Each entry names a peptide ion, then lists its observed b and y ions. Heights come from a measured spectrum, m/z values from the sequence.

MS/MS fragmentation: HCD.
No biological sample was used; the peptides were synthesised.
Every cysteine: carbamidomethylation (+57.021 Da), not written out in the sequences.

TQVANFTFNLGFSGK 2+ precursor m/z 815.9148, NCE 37
147.113 [40] <y1>
204.134 [90] <y2>
230.114 [1000] <b2>
291.166 [190] <y3>
329.182 [180] <b3>
400.219 [30] <b4>
438.235 [100] <y4>
495.256 [270] <y5>
608.340 [160] <y6>
722.383 [130] <y7>
869.452 [100] <y8>
970.499 [110] <y9>
1117.568 [60] <y10>
1231.611 [40] <y11>
1302.648 [50] <y12>
1401.716 [20] <y13>

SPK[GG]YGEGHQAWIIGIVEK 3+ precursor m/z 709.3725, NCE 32
147.113 [770] <y1>
185.092 [310] <b2>
276.155 [430] <y2>
375.224 [590] <y3>
427.230 [1000] <b3>
545.329 [590] <y5>
549.752 [350] <b9++>
585.270 [230] <b10++>
590.293 [200] <b4>
658.413 [690] <y6>
678.310 [430] <b11++>
734.852 [330] <b12++>
768.912 [390] <y14++>
771.497 [470] <y7>
819.905 [250] <b14++>
850.444 [340] <y15++>
957.577 [410] <y8>
970.438 [210] <b8>
1028.614 [470] <y9>

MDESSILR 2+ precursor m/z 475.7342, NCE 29
175.119 [100] <y1>
247.075 [370] <b2>
288.203 [80] <y2>
376.117 [70] <b3>
401.287 [60] <y3>
488.319 [210] <y4>
575.351 [470] <y5>
704.394 [720] <y6>
819.421 [1000] <y7>

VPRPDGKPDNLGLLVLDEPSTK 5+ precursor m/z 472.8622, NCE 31
147.113 [60] <y1>
197.128 [30] <b2>
216.626 [100] <y4++>
248.160 [10] <y2>
353.230 [80] <b3>
395.203 [10] <y7++>
416.223 [60] <b12+++>
432.245 [160] <y4>
481.756 [20] <b9++>
538.778 [80] <b10++>
561.288 [60] <y5>
565.309 [150] <b5>
580.324 [10] <y16+++>
586.332 [20] <y11++>
595.320 [90] <b11++>
599.332 [10] <y17+++>
622.331 [120] <b6>
623.831 [650] <b12++>
676.315 [200] <y6>
680.373 [1000] <b13++>
736.915 [500] <b14++>
750.426 [110] <b7>
757.409 [20] <y14++>
786.449 [70] <b15++>
789.399 [120] <y7>
888.467 [30] <y8>
962.505 [30] <b9>
1076.548 [20] <b10>
1189.632 [10] <b11>

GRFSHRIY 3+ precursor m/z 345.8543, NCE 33
182.081 [233] <y1>
214.130 [1000] <b2>
293.148 [219] <b5++>
294.666 [164] <y4++>
295.165 [164] <y2>
361.198 [384] <b3>
371.199 [562] <b6++>
448.230 [452] <b4>
451.266 [835] <y3>
585.289 [260] <b5>
588.325 [562] <y4>
675.357 [164] <y5>

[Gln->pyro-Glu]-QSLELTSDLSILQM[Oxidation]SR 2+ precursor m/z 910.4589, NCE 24
175.119 [140] <y1>
262.151 [230] <y2>
409.186 [210] <y3>
441.198 [730] <b4>
537.245 [530] <y4>
554.282 [670] <b5>
583.298 [170] <y10++>
650.329 [1000] <y5>
655.330 [800] <b6>
690.364 [170] <y12++>
763.413 [350] <y6>
850.445 [760] <y7>
857.389 [280] <b8>
963.529 [230] <y8>
970.473 [340] <b9>
1057.505 [140] <b10>
1078.556 [380] <y9>
1165.588 [640] <y10>
1266.636 [790] <y11>
1379.720 [130] <y12>

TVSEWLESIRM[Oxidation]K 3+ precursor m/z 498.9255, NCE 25
201.123 [120] <b2>
446.750 [20] <y7++>
539.789 [80] <y8++>
604.311 [30] <y9++>
647.827 [1000] <y10++>
650.365 [20] <y5>
697.361 [40] <y11++>
779.408 [40] <y6>
892.492 [20] <y7>

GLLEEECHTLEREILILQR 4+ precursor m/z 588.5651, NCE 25
171.113 [108] <b2>
284.197 [46] <b3>
416.262 [15] <y3>
560.979 [15] <y13+++>
603.993 [31] <y14+++>
647.007 [215] <y15+++>
690.021 [492] <y16+++>
692.420 [31] <y11++>
727.716 [1000] <y17+++>
760.949 [15] <y12++>
840.964 [31] <y13++>
905.486 [15] <y14++>
970.007 [31] <y15++>

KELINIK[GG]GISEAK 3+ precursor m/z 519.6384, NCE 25
147.113 [50] <y1>
218.150 [150] <y2>
258.145 [30] <b2>
299.682 [10] <b5++>
347.193 [20] <y3>
356.224 [40] <b6++>
371.229 [60] <b3>
423.738 [230] <y7++>
434.225 [170] <y4>
477.293 [160] <b7++>
480.280 [180] <y8++>
484.313 [150] <b4>
505.803 [10] <b8++>
537.301 [110] <y9++>
547.309 [80] <y5>
562.345 [20] <b9++>
593.843 [60] <y10++>
598.356 [180] <b5>
604.330 [1000] <y6>
605.861 [10] <b10++>
650.385 [30] <y11++>
670.383 [50] <b11++>
705.901 [30] <b12++>
711.440 [240] <b6>
714.906 [60] <y12++>
846.468 [210] <y7>
953.578 [20] <b7>
959.552 [20] <y8>
1010.599 [10] <b8>
1073.595 [20] <y9>

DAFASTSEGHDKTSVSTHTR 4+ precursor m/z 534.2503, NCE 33
175.119 [80] <y1>
187.071 [410] <b2>
207.116 [30] <y3++>
257.640 [30] <y4++>
276.167 [60] <y2>
301.156 [100] <y5++>
334.140 [260] <b3>
350.690 [30] <y6++>
394.206 [40] <y7++>
405.177 [80] <b4>
413.226 [130] <y3>
442.557 [60] <y12+++>
444.730 [30] <y8++>
485.571 [20] <y13+++>
508.778 [30] <y9++>
514.273 [190] <y4>
514.582 [200] <y14+++>
548.264 [360] <y15+++>
566.291 [30] <y10++>
577.275 [790] <y16+++>
600.954 [420] <y17+++>
601.305 [1000] <y5>
634.821 [190] <y11++>
649.977 [60] <y18+++>
663.331 [370] <y12++>
700.374 [190] <y6>
727.853 [250] <y13++>
771.369 [810] <y14++>
787.406 [220] <y7>
821.893 [430] <y15++>
865.409 [720] <y16++>
888.453 [210] <y8>
900.927 [180] <y17++>
1016.548 [100] <y9>
1131.575 [70] <y10>